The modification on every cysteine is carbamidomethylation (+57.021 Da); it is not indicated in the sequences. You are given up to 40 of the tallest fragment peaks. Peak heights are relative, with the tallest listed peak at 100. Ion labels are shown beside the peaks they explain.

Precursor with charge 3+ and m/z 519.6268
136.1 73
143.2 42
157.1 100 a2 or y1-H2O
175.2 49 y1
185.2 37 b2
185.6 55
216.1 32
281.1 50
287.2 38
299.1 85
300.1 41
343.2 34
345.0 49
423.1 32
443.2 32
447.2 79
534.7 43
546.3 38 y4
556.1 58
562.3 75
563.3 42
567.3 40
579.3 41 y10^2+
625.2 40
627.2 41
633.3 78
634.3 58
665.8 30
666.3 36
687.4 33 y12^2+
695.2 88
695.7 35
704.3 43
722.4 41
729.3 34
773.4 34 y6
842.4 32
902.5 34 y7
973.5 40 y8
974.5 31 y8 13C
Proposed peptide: AISQAIAEKVELER [firm]
Modified residues: none | Chemical formula: C67H117N19O23 | Precursor mass error: +1.0 ppm | Matched intensity: 23% | Backbone bonds with an ion: 7 of 13 | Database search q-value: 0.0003 | From protein: Ribosomal silencing factor RsfS (rsfS, Q10VW4) | Location: 71-84 | Protein's organism: Trichodesmium erythraeum

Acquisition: Organism(s): Trichodesmium erythraeum IMS101. Sample details: strain: IMS101. Proteins were proteolysed with trypsin. MS instrument: Orbitrap Fusion. The fragment scans are low resolution (about ±0.5 m/z).